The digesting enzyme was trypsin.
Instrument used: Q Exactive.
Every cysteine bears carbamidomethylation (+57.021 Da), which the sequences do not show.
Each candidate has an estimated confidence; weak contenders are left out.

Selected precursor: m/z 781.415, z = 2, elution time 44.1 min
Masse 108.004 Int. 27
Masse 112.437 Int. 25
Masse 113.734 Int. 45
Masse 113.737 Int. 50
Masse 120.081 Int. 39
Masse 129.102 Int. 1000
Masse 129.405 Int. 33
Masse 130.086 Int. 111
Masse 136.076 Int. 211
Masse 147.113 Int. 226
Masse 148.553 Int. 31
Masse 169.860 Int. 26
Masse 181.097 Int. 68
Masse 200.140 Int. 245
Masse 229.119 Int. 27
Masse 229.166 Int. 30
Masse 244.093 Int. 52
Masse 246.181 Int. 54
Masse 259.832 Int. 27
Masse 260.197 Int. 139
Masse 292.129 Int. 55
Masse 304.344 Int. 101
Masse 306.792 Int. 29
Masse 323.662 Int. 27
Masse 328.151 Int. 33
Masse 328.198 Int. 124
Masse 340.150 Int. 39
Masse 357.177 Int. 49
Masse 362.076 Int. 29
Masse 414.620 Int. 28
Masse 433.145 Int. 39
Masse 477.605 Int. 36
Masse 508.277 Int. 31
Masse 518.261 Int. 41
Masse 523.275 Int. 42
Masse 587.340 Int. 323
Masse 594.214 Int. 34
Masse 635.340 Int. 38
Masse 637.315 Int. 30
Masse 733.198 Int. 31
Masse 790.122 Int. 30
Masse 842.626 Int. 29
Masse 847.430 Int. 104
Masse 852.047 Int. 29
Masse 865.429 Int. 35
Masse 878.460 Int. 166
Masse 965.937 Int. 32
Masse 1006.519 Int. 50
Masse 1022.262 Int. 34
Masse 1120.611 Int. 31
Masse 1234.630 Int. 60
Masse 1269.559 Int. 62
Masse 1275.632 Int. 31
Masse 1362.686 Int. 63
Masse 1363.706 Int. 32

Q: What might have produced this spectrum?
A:
* AKQDLQYQPTELK, probability 99%

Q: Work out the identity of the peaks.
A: 147.113 y1, 260.197 y2, 587.340 y5, 878.460 y7, 1006.519 y8, 1234.630 y10, 1362.686 y11, 200.140 b2, 328.198 b3, 847.430 b7, 129.102 y1-H2O, 130.086 y1-NH3, 229.119 internal DL, 244.093 internal QD, 292.129 internal QY, 328.151 internal PTE, 357.177 internal QDL, 136.076 immonium Y